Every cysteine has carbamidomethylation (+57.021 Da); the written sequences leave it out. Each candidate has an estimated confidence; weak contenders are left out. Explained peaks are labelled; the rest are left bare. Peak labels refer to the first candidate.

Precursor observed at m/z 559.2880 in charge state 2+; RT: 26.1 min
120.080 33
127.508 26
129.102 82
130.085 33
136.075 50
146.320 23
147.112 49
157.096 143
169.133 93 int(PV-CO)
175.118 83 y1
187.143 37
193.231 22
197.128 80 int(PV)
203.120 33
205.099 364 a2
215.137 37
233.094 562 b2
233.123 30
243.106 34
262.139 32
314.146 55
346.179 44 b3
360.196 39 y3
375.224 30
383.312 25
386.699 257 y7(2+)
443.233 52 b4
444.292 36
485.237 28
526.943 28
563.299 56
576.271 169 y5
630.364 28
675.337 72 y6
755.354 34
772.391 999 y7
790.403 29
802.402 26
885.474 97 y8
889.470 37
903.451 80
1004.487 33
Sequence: TMIPVSENAR (confident, 99%)
Modifications: none
Formula: C46H80N14O16S
Monoisotopic mass: 1116.5597 Da
Precursor error: +1.5 ppm
Share of listed intensity explained: 71%
Backbone bonds with an ion: 6 of 9
Taxon: Caenorhabditis elegans
Measured neutral mass: 1116.561 Da
Order taken from the database: T1-M2, S6-E7, N8-A9

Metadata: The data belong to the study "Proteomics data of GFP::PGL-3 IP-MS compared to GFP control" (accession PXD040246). Sample species: Caenorhabditis elegans. The sample: material: embryos; treatment: heat stress (26 °C); extract: GFP-Trap immunoprecipitation. Enzyme used for proteolysis: trypsin. Mass spectrometer: Orbitrap Exploris 480. Fragmentation method: HCD.